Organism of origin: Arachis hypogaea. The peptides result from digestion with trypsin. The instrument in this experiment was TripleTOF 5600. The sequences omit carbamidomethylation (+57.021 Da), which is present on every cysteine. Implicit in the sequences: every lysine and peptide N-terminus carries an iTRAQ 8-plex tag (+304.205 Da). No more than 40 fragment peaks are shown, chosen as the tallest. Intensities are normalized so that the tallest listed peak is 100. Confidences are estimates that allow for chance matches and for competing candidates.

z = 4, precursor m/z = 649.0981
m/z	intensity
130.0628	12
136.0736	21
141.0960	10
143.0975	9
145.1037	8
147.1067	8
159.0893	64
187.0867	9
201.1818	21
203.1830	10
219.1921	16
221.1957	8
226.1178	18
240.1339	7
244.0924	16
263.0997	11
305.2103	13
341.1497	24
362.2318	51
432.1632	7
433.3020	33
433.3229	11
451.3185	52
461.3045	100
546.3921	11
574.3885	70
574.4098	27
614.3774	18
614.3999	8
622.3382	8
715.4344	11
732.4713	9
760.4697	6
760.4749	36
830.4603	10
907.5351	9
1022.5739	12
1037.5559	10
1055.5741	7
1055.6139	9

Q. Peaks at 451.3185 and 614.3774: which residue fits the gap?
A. The observed gap, 163.0589, agrees with the residue mass of tyrosine (Y), 163.0633.

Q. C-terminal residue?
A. Lysine (K).

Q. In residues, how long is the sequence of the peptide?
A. 17 residues in total.

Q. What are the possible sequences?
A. GVIWFDQVSAMPQDTYK (firm)

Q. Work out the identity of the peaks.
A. y1 +K (451.3185), y2 +Y (614.3774), y3 +T (715.4344), y4 +D (830.4603), y6 +PQ (1055.5741), b1 +G (362.2318), b2 +V (461.3045), b3 +I (574.3885), b4 +W (760.4697), b5 +F (907.5351), b6 +D (1022.5739), y6-H2O (1037.5559), a2 (433.3020), a3 (546.3921), a4 (732.4713), int. PQ (226.1178), int. DQ (244.0924), int. PQD (341.1497), immonium Y (136.0736), immonium W (159.0893)

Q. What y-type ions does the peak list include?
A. y1, y2, y3, y4 and y6.

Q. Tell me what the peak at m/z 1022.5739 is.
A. Identity of m/z 1022.5739: b6 - the first 6 residues (GVIWFD), charge 1+.